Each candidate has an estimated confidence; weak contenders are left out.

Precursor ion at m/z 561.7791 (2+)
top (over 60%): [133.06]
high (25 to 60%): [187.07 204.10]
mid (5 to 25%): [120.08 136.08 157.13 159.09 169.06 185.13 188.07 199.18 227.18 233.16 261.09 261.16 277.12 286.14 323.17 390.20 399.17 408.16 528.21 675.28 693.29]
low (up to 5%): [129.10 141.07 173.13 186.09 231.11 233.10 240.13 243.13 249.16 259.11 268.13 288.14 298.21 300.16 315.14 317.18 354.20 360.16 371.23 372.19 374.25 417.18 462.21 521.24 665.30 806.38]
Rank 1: EGVMEFLLAN (99%)
Modifications: none
Elemental formula: C50H79N11O16S
Monoisotopic mass: 1121.5427 Da
Mass error: +0.8 ppm
Matched intensity: 85%
Backbone bonds with an ion: 7 of 9
Taxon: Mus musculus
Cleavage: one end was not made by the enzyme
Annotation: 120.08 [imm F], 133.06 [y1], 157.13 [int. LA-CO], 169.06 [b2-H2O], 185.13 [int. LA], 186.09 [y2-H2O], 187.07 [b2], 199.18 [int. LL-CO], 204.10 [y2], 227.18 [int. LL], 231.11 [int. VM], 233.10 [int. ME-CO], 233.16 [int. FL-CO], 259.11 [int. EF-H2O], 261.09 [int. ME], 261.16 [int. FL], 268.13 [b3-H2O], 277.12 [int. EF], 286.14 [b3], 288.14 [int. GVM], 298.21 [int. LLA], 300.16 [y3-NH3], 317.18 [y3], 360.16 [int. VME], 372.19 [int. EFL-H2O], 374.25 [int. FLL], 390.20 [int. EFL], 399.17 [b4-H2O], 408.16 [int. MEF], 417.18 [b4], 521.24 [int. MEFL], 528.21 [b5-H2O], 665.30 [a6], 675.28 [b6-H2O], 693.29 [b6], 806.38 [b7]

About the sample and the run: The sample was sourced from Mus musculus. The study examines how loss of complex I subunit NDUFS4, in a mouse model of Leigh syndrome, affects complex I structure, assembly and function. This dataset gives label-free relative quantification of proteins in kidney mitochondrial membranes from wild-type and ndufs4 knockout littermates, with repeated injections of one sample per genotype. Experimental condition: material: kidney mitochondrial membranes; genotype: wild type; health: healthy; time: age 4-5 weeks. The protease here was trypsin. Setup: Q Exactive HF, HCD.